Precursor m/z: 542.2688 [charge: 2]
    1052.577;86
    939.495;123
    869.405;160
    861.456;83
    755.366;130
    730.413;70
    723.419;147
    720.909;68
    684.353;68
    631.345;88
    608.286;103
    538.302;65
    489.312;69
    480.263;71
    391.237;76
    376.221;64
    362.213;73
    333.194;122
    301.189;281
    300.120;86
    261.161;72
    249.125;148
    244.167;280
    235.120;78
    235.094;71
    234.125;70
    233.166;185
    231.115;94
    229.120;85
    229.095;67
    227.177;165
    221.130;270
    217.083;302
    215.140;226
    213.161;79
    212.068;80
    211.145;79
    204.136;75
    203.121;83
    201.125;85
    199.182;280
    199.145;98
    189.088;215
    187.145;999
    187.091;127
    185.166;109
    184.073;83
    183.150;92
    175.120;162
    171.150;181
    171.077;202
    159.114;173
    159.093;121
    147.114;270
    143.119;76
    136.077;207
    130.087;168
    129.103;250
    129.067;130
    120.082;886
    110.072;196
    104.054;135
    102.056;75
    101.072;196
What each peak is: y_1 +K (147.114) | y_2 +P (244.167) | y_3 +F (391.237) | y_5 +GC[+57.0215] (608.286) | y_6 +F (755.366) | y_7 +N (869.405) | b_2 +TL (215.140) | y_1-H2O (129.103) | y_1-NH3 (130.087) | a_2 (187.145) | a_3 (301.189) | imm(F) (120.082)
First choice: TLNFGC[+57.0215]FPK
Chance of being right: 0.99
Other contenders: none found
PTMs: carbamidomethylation on C6
Chemical formula: C50H74N12O13S
Precursor mass error: +1.1 ppm
Share of listed intensity explained: 38%
Bond coverage: 6 of 8
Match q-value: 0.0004

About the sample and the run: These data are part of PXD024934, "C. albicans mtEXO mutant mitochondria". Organism: Candida albicans. Conditions of this sample: material: isolated mitochondria; extract: FASP trypsin digest. Digestion: trypsin. Instrument: LTQ Orbitrap Elite, HCD.